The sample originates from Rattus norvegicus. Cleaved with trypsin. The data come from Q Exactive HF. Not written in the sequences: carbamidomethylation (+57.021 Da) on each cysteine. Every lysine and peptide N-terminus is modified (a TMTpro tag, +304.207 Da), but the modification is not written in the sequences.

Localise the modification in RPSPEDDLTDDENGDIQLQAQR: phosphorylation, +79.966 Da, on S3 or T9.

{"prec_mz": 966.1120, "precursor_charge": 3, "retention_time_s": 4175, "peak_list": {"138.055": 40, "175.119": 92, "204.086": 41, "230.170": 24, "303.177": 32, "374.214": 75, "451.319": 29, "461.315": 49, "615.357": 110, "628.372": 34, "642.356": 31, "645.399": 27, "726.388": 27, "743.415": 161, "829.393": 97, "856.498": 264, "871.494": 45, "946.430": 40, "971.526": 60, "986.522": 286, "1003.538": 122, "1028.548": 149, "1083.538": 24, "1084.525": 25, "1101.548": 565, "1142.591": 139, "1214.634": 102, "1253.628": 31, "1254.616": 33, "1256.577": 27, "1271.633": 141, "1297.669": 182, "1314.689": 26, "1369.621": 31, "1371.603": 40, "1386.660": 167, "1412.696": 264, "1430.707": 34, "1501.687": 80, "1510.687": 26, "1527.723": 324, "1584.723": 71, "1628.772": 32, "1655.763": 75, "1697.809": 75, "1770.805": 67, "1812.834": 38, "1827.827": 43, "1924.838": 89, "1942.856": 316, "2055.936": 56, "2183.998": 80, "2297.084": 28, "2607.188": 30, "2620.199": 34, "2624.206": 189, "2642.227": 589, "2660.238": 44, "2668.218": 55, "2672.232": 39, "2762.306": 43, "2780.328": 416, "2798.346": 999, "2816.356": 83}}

The modification resides on T9; written in full, RPSPEDDLT(ph)DDENGDIQLQAQR. Agreement with b6 at 986.522, b7 at 1101.548 and b8 at 1214.634 is found for T9 but not for S3.

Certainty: high, 99%
What each peak is: 175.119 is y1 | 303.177 is y2 | 374.214 is y3 | 461.315 is b1 | 615.357 is y5 | 628.372 is b3-NH3 | 645.399 is b3 | 726.388 is y6-NH3 | 743.415 is y6 | 856.498 is y7 | 871.494 is b5 | 971.526 is y8 | 986.522 is b6 | 1028.548 is y9 | 1083.538 is b7-H2O | 1084.525 is b7-NH3 | 1101.548 is b7 | 1142.591 is y10 | 1214.634 is b8 | 1253.628 is y11-H2O | 1254.616 is y11-NH3 | 1271.633 is y11 | 1297.669 is b9-H3PO4 | 1369.621 is y12-NH3 | 1386.660 is y12 | 1412.696 is b10-H3PO4 | 1501.687 is y13 | 1527.723 is b11-H3PO4 | 1584.723 is y14-H3PO4 | 1697.809 is y15-H3PO4 | 1770.805 is b13-H3PO4 | 1812.834 is y16-H3PO4 | 1827.827 is b14-H3PO4 | 1942.856 is b15-H3PO4 | 2055.936 is b16-H3PO4 | 2183.998 is b17-H3PO4 | 2297.084 is b18-H3PO4